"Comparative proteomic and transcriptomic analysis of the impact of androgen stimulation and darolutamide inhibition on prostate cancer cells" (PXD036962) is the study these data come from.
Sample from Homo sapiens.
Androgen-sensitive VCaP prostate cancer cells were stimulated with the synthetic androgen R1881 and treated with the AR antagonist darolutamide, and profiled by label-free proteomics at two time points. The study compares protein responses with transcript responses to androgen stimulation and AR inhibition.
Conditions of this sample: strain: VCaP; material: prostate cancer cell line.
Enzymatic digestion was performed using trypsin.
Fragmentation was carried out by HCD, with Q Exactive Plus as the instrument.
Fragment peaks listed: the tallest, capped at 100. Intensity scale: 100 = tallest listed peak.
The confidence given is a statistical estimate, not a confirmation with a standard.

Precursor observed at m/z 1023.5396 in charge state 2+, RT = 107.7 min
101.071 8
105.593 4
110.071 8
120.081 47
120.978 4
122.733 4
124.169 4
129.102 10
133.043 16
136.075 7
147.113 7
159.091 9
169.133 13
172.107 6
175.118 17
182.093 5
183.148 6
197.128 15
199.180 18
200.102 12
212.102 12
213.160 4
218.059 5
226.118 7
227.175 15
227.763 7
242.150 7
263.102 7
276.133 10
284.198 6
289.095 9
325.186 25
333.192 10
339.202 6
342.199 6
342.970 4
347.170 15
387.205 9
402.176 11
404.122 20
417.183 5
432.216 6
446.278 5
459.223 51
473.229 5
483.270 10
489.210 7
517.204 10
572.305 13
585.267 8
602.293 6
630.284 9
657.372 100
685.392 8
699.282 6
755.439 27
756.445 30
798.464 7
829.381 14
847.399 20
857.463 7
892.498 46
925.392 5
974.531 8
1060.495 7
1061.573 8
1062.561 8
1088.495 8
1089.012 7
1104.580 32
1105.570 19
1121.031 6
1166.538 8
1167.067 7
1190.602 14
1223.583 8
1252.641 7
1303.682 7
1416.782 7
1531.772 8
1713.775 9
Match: LLC[Carbamidomethyl]GADLLESFAVPNLWK (0.99)
Modifications: carbamidomethylation on C3
Formula: C95H148N22O26S
Theoretical neutral mass: 2045.0656 Da
Source protein: Nicotinamide/nicotinic acid mononucleotide adenylyltransferase 1 (NMNAT1, Q9HAN9)
Location: 153-170
Organism: Homo sapiens
Measured neutral mass: 2045.065 Da
Assignments: {"Imm-F": 120.08, "y1-H2O": 129.10, "Imm-C(cam)": 133.04, "y1": 147.11, "Imm-W": 159.09, "a2": 199.18, "b2": 227.18, "internal-C[Carbamidomethyl]GA": 289.10, "internal-PNL": 325.19, "y2": 333.19, "internal-DLL": 342.20, "b3": 387.21, "internal-LC[Carbamidomethyl]GA": 402.18, "internal-C[Carbamidomethyl]GAD": 404.12, "y3": 446.28, "a6": 602.29, "b6": 630.28, "y5": 657.37, "y6": 756.45, "y8": 974.53, "y9": 1061.57, "y10": 1190.60, "y11": 1303.68, "y12": 1416.78}